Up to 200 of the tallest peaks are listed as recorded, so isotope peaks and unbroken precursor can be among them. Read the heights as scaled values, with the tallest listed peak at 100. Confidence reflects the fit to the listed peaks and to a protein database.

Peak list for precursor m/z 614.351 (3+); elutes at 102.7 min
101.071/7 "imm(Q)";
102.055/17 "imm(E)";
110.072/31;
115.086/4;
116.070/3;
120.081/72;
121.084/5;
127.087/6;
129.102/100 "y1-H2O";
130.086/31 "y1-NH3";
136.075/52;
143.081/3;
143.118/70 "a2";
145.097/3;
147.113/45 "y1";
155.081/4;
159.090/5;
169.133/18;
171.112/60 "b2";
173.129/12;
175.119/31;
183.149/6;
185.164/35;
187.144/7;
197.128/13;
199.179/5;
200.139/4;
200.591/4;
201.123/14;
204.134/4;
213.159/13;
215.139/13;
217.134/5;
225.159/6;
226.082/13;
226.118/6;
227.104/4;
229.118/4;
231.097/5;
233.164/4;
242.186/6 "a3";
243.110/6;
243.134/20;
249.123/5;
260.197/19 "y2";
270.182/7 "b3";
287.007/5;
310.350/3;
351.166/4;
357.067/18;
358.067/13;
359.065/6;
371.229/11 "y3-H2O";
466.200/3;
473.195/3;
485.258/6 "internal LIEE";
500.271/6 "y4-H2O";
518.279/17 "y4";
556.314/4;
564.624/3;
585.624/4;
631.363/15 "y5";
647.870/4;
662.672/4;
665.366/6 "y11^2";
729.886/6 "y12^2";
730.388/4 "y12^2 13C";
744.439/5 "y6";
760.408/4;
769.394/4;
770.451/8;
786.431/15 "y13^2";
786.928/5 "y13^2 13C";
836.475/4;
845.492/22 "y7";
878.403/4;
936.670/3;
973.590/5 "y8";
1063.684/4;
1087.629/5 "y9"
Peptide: VAVLENQNKTLIEELK
Match confidence: confident
Modifications: none; Chemical formula: C81H141N21O27; Calculated monoisotopic mass: 1840.0306 Da

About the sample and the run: The analysed material came from Homo sapiens. Protease used: trypsin. The fragments were produced by HCD.